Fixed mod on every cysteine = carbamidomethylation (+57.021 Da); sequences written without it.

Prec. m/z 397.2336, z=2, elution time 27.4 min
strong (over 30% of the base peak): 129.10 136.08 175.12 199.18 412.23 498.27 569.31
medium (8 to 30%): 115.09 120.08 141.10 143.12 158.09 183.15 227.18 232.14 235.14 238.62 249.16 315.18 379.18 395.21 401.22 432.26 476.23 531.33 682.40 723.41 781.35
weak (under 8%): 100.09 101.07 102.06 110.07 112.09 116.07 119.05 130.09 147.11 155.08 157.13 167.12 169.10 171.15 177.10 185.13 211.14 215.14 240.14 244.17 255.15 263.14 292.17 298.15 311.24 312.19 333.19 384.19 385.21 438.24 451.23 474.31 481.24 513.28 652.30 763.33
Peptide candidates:
  YVVVTGR, probability 98%
Modifications: none | Chemical formula: C36H60N10O10 | Protein match: HAMP domain-containing protein (HMPREF9195_00370, A0AA87NNC3) | Location: 105-111
What each peak is:
mz,ion
175.12,y(1)
232.14,y(2)
333.19,y(3)
432.26,y(4)
531.33,y(5)
263.14,b(2)
158.09,y(1)-NH3
315.18,y(3)-H2O
235.14,a(2)
112.09,imm(R-NH3)
136.08,imm(Y)

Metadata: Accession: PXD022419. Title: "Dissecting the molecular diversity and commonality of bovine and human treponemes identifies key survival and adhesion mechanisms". Conditions of this sample: organism: Treponema sp. T19; material: cell pellet. Proteins were subjected to digestion with trypsin. Note that the instrument was Q Exactive.